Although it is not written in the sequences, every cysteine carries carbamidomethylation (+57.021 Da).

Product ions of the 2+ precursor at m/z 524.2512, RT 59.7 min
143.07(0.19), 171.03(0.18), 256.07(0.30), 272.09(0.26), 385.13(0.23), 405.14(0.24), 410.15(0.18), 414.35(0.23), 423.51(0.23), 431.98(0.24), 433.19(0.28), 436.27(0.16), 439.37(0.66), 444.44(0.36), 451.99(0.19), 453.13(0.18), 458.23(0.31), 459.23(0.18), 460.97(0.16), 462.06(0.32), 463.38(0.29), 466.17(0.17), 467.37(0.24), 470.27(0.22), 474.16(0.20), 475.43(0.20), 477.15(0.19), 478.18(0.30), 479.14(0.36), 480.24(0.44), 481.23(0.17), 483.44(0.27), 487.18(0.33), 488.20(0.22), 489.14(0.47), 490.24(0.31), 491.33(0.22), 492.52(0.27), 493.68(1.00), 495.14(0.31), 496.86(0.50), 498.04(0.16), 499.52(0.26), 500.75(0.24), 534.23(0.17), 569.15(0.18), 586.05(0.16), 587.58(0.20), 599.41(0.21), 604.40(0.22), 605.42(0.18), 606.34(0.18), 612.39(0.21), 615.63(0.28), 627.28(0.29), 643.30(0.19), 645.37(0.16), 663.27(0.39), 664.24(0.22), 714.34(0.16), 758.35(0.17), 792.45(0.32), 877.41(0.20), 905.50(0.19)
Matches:
#1 [+43.0058]-VIEETEER [40%]
Fragment annotation:
y5: 663.27
y6: 792.45
b2: 256.07
y3: 433.19
b3: 385.13
y5+i: 664.24
b1: 143.07
y7: 905.50
y4: 534.23

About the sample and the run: Organism of origin: Homo sapiens. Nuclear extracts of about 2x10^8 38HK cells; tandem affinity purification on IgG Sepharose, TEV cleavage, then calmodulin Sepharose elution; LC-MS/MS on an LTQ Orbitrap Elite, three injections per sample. The sample: strain: 38HK (HPV38 E6/E7-transformed keratinocytes); material: nuclear protein extract; extract: tandem affinity purification (IgG then calmodulin). Proteolysis: trypsin. The mass spectrometer used was LTQ Orbitrap Elite, with CID as the fragmentation method. Fragment masses are of low resolution, good to about 0.5 m/z.